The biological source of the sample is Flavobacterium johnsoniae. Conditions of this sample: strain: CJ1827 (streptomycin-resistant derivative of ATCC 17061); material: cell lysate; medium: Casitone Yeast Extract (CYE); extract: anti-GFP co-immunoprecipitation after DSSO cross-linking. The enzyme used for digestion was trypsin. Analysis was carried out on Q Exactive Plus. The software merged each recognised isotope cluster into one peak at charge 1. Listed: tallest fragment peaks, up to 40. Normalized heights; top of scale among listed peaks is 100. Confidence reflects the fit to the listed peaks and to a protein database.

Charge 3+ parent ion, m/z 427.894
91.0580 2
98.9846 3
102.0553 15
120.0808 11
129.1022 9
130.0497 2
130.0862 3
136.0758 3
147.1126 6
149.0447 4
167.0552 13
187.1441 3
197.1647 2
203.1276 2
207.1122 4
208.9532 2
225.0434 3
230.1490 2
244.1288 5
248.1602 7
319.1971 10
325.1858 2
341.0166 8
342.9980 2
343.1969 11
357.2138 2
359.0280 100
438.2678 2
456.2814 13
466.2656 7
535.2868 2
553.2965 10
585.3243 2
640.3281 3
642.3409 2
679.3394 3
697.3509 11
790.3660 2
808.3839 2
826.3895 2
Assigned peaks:
y1 +K: 147.1126
y2 +T: 248.1602
y3 +A: 319.1971
y4 +F: 466.2656
y5 +S: 553.2965
y6 +S: 640.3281
y7 +G: 697.3509
y8 +E: 826.3895
b2 +KD: 244.1288
b3 +V: 343.1969
b4 +L: 456.2814
b5 +E: 585.3243
b6 +G: 642.3409
y1-H2O: 129.1022
y1-NH3: 130.0862
y2-H2O: 230.1490
y5-H2O: 535.2868
y7-H2O: 679.3394
y8-H2O: 808.3839
b3-H2O: 325.1858
b4-H2O: 438.2678
imm(E): 102.0553
imm(F): 120.0808
Putative peptide: KDVLEGSSFATK
Chance of being right: 99%
PTMs: none
Molecular formula: C56H92N14O20
Monoisotopic mass: 1280.6612 Da
Backbone bonds with an ion: 10 of 11
Observed mass: 1280.660 Da
Order not fixed by the main ion series: K1-D2